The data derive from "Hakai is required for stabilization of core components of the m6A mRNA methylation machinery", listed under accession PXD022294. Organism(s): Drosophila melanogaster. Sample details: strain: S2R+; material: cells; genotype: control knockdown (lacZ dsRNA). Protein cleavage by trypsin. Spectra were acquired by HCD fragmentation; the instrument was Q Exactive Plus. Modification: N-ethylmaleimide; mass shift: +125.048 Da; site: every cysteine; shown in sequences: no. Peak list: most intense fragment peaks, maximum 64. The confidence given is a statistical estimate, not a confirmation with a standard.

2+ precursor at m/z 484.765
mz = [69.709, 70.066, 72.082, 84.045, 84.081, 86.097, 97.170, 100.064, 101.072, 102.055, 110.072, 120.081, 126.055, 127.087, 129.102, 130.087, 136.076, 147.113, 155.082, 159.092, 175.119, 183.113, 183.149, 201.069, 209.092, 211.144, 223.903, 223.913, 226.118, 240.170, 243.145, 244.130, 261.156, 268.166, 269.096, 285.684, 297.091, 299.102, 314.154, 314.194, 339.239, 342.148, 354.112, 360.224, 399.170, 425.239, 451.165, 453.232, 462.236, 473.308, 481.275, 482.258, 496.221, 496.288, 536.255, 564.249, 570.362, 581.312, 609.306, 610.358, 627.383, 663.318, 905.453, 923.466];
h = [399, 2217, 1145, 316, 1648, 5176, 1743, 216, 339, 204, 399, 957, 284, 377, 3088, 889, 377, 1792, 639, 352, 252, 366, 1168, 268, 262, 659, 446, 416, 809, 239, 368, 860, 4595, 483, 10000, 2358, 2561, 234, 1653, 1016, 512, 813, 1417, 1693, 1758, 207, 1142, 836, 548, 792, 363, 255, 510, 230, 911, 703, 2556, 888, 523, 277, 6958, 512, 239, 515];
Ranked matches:
1. CLGPLVNK (prob. 0.99)
Modifications: only the fixed ones; Formula: C43H73N11O12S; Monoisotopic mass: 967.5161 Da; Backbone bonds with an ion: 6 of 7; From protein: Cullin-associated NEDD8-dissociated protein 1 (Cand1, Q9VKY2); Stretches of unproven order: C1-L2
Peak annotations:
627.383,y6
86.097,Imm-L/I
261.156,y2
129.102,y1-H2O
570.362,y5
285.684,y5^2+
70.066,Imm-P
147.113,y1
399.170,b3
360.224,y3
314.154,a2
84.081,Imm-K-NH3
183.149,internal-PL-CO
72.082,Imm-V
314.194,y6^2+
130.087,y1-NH3
581.312,a5
244.130,y2-NH3
342.148,b2
473.308,y4
211.144,internal-PL
155.082,internal-GP
609.306,b5
496.221,b4
268.166,internal-LGP
127.087,internal-GP-CO
243.145,y2-H2O
610.358,y6-NH3
201.069,a1